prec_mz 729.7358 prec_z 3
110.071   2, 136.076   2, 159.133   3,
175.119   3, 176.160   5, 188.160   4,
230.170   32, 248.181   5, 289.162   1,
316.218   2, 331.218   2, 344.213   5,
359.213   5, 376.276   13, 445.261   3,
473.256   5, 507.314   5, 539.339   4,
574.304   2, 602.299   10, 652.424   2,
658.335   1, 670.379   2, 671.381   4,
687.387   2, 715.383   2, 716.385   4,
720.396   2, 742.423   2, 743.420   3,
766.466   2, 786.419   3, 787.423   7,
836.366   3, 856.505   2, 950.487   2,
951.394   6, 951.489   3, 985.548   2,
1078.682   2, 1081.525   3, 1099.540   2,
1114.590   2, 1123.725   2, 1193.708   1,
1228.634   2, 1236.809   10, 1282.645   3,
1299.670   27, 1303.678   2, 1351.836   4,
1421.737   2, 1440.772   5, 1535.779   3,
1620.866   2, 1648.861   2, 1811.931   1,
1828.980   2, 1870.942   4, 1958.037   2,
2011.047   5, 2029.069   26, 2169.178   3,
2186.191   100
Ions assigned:
y1	376.276
y2	539.339
y3	652.424
y4	766.466
y5	1123.725
y6	1236.809
y7	1351.836
y11	1828.980
b1	359.213
b5	836.366
b6	951.394
b8	1421.737
b9	1535.779
b10	1648.861
b11	1811.931
a1	331.218
a10	1620.866
immonium Y	136.076
cleaved tag	230.170
Rank 1: (tmt)-ETTC(cam)DDIK(tmt)NIYK(tmt)
Certainty: 99%
Modifications: a TMT 6/10/11-plex tag on the N-terminus, carbamidomethylation on C4, a TMT 6/10/11-plex tag on K8 and a TMT 6/10/11-plex tag on K12; Elemental formula: C87[13C]12H162N19[15N]3O30S; Calculated monoisotopic mass: 2186.1862 Da; Mass error: -0.3 ppm; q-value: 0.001; Source protein: Rab GDP dissociation inhibitor beta (GDI2, P50395); Protein positions: 411-422; Protein's organism: Homo sapiens; Observed mass: 2186.186 Da; Residues whose order the peaks leave open: T2-D5

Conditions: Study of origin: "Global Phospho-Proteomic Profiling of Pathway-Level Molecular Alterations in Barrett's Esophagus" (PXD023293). The material is from Homo sapiens. Experimental condition: material: esophageal biopsy; multiplexed: Barrett's esophagus, paired adjacent normal and non-Barrett's control biopsies. The peptides come from proteins digested with trypsin. Tandem mass spectra were obtained on Q Exactive HF-X. Processing: isotope clusters collapsed and converted to charge 1; other peaks left as measured.